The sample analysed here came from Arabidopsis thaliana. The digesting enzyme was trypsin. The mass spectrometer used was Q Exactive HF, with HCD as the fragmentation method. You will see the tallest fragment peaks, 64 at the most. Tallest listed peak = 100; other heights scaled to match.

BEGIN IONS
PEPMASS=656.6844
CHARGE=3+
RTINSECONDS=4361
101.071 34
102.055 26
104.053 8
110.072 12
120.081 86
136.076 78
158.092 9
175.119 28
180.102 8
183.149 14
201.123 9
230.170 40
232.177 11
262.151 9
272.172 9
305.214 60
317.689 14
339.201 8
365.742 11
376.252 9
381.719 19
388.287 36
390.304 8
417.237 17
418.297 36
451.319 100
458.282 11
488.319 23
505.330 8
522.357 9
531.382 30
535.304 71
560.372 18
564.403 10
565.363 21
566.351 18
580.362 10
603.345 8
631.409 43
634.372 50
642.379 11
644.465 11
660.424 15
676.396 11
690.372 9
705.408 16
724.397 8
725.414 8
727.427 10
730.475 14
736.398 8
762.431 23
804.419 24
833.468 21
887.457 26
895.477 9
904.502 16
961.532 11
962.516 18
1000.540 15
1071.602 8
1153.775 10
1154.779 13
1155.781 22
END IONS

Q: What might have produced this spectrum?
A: [TMTpro]-TEVQAALM[Oxidation]NSDLLSR
Certainty: 99%
Other candidates: none

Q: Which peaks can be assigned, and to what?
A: 101.07 imm. Q; 102.06 imm. E; 104.05 imm. M; 158.09 y1-17; 175.12 y1; 262.15 y2; 305.21 intact tag; 488.32 y4; 535.30 b2; 603.35 y5; 634.37 b3; 690.37 y6; 762.43 b4; 804.42 y7; 833.47 b5; 887.46 y8-64; 904.50 b6; 1000.54 y9-64

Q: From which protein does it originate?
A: Golgin candidate 6 (GC6, B0F9L4), residues 108 to 122 (not unique: other genes encoding it, 1).

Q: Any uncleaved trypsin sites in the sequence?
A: No missed sites.